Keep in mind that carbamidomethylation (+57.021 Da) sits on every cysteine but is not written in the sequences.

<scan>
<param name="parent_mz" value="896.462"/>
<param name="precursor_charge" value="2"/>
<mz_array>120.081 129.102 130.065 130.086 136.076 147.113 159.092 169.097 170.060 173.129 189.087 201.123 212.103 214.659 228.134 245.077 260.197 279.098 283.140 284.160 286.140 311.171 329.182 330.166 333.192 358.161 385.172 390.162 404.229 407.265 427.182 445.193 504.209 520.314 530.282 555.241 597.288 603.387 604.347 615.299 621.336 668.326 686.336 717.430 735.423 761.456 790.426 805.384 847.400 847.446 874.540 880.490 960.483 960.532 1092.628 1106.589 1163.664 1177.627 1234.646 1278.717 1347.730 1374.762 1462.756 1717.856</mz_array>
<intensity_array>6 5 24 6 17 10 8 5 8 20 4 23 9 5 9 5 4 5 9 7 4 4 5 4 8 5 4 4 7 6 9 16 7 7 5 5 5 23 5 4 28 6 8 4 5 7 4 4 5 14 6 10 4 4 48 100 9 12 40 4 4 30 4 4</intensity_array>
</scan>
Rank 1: SLEDLGAPEYNPVFLK (99%)
Molecular formula: C83H126N18O26
Monoisotopic mass: 1790.9091 Da
Backbone bonds with an ion: 12 of 15
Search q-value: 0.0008
Precursor neutral mass: 1790.909 Da
Stretches of unproven order: S1-L2, P8-E9, P12-V13
Interpreted peaks: [(120.081, "F immonium"), (129.102, "y1-H2O"), (130.086, "y1-NH3"), (136.076, "Y immonium"), (147.113, "y1"), (169.097, "int. AP"), (173.129, "a2"), (201.123, "b2"), (212.103, "int. NP"), (245.077, "int. ED"), (260.197, "y2"), (286.140, "int. DLG"), (311.171, "int. NPV"), (330.166, "b3"), (358.161, "int. LED"), (407.265, "y3"), (427.182, "b4-H2O"), (445.193, "b4"), (504.209, "int. PEYN"), (597.288, "b6-H2O"), (603.387, "y5"), (615.299, "b6"), (668.326, "b7-H2O"), (686.336, "b7"), (717.430, "y6"), (880.490, "y7"), (1106.589, "y9"), (1177.627, "y10"), (1234.646, "y11"), (1347.730, "y12"), (1462.756, "y13")]

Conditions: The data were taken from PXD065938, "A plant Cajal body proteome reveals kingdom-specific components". The analysed material came from Nicotiana benthamiana. The sample: material: leaf; extract: streptavidin-enriched biotinylated proteins; treatment: biotin labelling; method: Q Exactive HF, top7; pooled peak list. Proteins were proteolysed with trypsin. Where isotope peaks gave a fragment's charge, it was converted to its singly charged m/z.